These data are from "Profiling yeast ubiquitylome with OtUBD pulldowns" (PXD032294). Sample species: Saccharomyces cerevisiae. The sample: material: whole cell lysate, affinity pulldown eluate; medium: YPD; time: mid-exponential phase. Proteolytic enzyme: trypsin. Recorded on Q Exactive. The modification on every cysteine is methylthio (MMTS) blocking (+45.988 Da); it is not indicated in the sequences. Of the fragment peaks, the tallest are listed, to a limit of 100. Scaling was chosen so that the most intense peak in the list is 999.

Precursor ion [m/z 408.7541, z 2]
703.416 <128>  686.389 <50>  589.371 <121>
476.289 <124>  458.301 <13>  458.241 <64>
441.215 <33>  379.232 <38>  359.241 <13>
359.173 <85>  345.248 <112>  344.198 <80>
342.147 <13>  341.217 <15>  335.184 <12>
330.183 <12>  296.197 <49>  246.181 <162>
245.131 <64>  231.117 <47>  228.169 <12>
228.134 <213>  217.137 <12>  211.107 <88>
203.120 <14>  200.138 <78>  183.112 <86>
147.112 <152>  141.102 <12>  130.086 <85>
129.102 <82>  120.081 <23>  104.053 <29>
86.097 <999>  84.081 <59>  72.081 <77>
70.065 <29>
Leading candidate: LNIMVVK (0.99)
PTMs: none; Calculated mass: 815.4939 Da; Error: -0.3 ppm; Intensity explained: 90%; Source protein: T-complex protein 1 subunit delta (CCT4, P39078); Precursor neutral mass: 815.494 Da; Residues whose order the peaks leave open: none
Ion assignments: 72.081 = imm(V); 84.081 = imm(K-NH3); 86.097 = imm(L/I); 104.053 = imm(M); 129.102 = y1-H2O; 130.086 = y1-NH3; 147.112 = y1; 200.138 = a2; 203.120 = internal-MV-CO; 211.107 = b2-NH3; 217.137 = internal-IM-CO; 228.134 = b2; 228.169 = y2-H2O; 231.117 = internal-MV; 245.131 = internal-IM; 246.181 = y2; 330.183 = internal-MVV; 341.217 = b3; 344.198 = internal-IMV; 345.248 = y3; 359.173 = internal-NIM; 458.241 = internal-NIMV; 476.289 = y4; 589.371 = y5; 686.389 = y6-NH3; 703.416 = y6